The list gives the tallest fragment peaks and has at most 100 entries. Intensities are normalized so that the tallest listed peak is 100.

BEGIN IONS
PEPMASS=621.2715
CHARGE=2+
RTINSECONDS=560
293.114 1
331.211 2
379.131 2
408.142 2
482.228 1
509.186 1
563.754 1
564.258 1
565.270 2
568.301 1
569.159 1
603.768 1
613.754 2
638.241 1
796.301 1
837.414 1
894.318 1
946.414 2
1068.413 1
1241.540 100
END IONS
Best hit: DYETEASDRR
Match probability: 0.90
Modified residues: none; Calculated mass: 1240.5320 Da; Precursor mass error: -2.9 ppm; Explained intensity: 88%; Order taken from the database: A6-S7, D8-R10
Explained peaks: {"1241.540": "prec", "408.142": "b3", "946.414": "y8-NH3", "564.258": "y9++ isotope", "563.754": "y9++", "482.228": "y8++", "796.301": "b7", "509.186": "b4", "638.241": "b5"}

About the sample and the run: The biological material was derived from Flavobacterium johnsoniae. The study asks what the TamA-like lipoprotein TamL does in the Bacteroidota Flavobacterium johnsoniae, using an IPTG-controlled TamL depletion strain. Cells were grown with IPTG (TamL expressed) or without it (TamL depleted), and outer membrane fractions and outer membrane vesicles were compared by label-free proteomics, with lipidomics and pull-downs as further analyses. The sample: medium: CYE medium. Protease for the digest: trypsin. Spectra were acquired on timsTOF Pro.